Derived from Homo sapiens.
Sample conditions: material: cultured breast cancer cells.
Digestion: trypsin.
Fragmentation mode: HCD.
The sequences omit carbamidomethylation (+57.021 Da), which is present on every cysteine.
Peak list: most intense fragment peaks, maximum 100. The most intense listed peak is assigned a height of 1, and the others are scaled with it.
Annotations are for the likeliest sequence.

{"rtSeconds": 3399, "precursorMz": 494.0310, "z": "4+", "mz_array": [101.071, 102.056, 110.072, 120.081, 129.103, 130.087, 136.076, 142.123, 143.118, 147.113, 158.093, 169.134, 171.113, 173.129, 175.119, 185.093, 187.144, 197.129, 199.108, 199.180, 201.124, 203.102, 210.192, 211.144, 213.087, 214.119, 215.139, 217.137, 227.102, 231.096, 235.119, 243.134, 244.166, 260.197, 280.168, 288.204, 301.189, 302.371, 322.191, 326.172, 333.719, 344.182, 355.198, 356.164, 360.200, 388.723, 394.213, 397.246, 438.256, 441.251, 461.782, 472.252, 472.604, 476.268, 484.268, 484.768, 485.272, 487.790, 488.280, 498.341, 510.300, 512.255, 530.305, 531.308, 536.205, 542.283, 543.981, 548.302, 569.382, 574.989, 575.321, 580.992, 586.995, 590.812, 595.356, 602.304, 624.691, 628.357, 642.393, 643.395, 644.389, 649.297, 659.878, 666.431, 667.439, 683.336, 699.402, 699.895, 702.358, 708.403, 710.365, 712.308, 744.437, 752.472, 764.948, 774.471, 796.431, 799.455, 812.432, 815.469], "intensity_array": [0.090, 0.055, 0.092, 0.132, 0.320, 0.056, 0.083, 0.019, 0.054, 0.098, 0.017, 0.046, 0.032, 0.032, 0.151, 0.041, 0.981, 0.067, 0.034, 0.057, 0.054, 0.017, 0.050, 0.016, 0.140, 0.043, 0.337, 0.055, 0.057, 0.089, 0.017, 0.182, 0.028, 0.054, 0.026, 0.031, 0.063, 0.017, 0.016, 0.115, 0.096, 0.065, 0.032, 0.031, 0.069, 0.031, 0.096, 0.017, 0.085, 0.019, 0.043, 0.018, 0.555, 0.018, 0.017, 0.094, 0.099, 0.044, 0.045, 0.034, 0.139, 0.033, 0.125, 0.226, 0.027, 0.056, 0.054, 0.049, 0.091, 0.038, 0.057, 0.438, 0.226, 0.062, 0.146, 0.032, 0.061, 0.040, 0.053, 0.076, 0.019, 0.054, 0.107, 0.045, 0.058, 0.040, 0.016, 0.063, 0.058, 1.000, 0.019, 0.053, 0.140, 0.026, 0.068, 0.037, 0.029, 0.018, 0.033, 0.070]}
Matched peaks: y1 +R at 175.119, y7^2+ at 388.723, y8^2+ +V at 438.256, y9^2+ +V at 487.790, y10^2+ +S at 531.308, y11^2+ +K at 595.356, y12^2+ +E at 659.878, y13^2+ +P at 708.403, y13^3+ at 472.604, y14^2+ +L at 764.948, y14^3+ at 510.300, y15^2+ +T at 815.469, y15^3+ at 543.981, y16^3+ +E at 586.995, y17^3+ +L at 624.691, b2 +TL at 215.139, b3 +E at 344.182, y1-17 at 158.093, y13-18^2+ at 699.402, y13-17^2+ at 699.895, b2-18 at 197.129, b3-18 at 326.172, a2 at 187.144, int(SL-28) at 173.129, int(PE-28) at 199.108, int(SL) at 201.124, int(ET-28) at 203.102, int(LP) at 211.144, int(ET-18) at 213.087, int(PE) at 227.102, int(ET) at 231.096, int(LE) at 243.134, int(PEK) at 355.198, immonium E at 102.056
Suggested sequence: TLETLPEKSVVGTSSLRR
Conf.: 99%
Monoisotopic mass: 1972.0953 Da; Error: -0.2 ppm; Bond coverage: 12 of 17; Taxon: Homo sapiens; Order not shown by the fragments: G12-R17